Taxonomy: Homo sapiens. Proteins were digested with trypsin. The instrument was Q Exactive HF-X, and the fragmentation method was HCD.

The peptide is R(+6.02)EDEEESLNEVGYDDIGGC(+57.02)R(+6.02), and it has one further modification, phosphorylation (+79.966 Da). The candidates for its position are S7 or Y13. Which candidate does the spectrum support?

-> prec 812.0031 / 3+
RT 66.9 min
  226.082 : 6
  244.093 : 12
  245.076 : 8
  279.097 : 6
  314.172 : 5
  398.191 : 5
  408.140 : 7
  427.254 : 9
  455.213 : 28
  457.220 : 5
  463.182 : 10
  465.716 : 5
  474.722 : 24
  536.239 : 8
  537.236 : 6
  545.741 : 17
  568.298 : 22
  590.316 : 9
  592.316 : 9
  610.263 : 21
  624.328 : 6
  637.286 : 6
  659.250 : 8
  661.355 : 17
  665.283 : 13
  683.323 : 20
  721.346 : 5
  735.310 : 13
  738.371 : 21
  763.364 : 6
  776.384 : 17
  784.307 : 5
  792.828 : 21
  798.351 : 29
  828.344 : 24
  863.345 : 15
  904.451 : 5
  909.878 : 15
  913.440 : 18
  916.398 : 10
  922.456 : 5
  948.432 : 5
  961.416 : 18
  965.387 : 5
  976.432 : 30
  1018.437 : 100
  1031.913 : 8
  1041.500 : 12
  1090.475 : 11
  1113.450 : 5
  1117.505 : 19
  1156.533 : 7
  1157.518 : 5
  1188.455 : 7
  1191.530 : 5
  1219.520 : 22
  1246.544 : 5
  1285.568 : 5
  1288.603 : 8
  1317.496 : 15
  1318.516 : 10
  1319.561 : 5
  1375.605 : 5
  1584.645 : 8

R(+6.02)EDEEES(+79.97)LNEVGYDDIGGC(+57.02)R(+6.02), with S7 as the site. The ion evidence from y8 at 961.416, y9 at 1018.437 and y10 at 1117.505 matches a modified S7 and not a modification on Y13.

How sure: 99%
Annotation: y9 1018.437; b8-H3PO4 976.432; y7 798.351; y4 455.213; y5 568.298; b10-H3PO4 1219.520; b10-H3PO4^2+ 610.263; y6 683.323; y10 1117.505; y8 961.416; b9-H3PO4^2+ 545.741; b10 1317.496; b7-H3PO4 863.345; b5 665.283; int(NE) 244.093; b9-H3PO4 1090.475; int(ED) 245.076; b10^2+ 659.250; b4 536.239; b9 1188.455; int(YD) 279.097; a5 637.286; int(NE-H2O) 226.082; b12-H3PO4 1375.605; y11 1246.544; y3 398.191